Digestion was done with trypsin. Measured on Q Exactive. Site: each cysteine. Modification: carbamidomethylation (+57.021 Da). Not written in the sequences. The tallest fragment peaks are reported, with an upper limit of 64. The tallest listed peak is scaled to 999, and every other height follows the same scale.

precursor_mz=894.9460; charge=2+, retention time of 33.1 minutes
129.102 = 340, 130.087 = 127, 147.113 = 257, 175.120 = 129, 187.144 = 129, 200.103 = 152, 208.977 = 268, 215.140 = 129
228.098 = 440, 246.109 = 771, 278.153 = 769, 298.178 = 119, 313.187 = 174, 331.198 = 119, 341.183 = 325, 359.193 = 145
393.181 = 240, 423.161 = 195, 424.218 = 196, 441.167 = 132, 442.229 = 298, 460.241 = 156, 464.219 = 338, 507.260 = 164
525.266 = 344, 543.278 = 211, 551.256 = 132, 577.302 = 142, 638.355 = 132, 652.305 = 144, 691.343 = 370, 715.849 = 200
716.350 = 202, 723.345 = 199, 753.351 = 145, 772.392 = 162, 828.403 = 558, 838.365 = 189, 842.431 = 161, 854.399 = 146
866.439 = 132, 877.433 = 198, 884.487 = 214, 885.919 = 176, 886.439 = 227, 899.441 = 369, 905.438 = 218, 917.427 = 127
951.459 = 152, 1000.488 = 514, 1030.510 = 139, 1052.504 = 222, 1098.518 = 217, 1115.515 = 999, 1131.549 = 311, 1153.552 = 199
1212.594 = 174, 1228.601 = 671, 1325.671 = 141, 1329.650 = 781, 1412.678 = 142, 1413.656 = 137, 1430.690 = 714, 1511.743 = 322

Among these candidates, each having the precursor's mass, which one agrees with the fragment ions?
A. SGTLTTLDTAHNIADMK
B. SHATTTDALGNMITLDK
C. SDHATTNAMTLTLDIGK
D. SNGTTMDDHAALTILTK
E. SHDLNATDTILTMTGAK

The peptide is SGTLTTLDTAHNIADMK (A). Matched b and y ions by option: 21 for A, 2 for B, 1 for C, 1 for D and 3 for E.

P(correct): 0.99
Annotation:
- 129.102: y1-18
- 130.087: y1-17
- 147.113: y1
- 187.144: int TL-28
- 215.140: int TL
- 228.098: b3-18
- 246.109: b3
- 278.153: y2
- 331.198: a4
- 341.183: b4-18
- 359.193: b4
- 393.181: y3
- 442.229: b5-18
- 460.241: b5
- 464.219: y4
- 543.278: b6-18
- 577.302: y5
- 691.343: y6
- 715.849: y13(2+)
- 716.350: y13(2+) M+1
- 772.392: y14(2+)
- 828.403: y7
- 842.431: y16-18(2+)
- 886.439: precursor-17(2+)
- 899.441: y8
- 1000.488: y9
- 1115.515: y10
- 1212.594: b12
- 1228.601: y11
- 1325.671: b13
- 1329.650: y12
- 1412.678: y13-18
- 1413.656: y13-17
- 1430.690: y13
- 1511.743: b15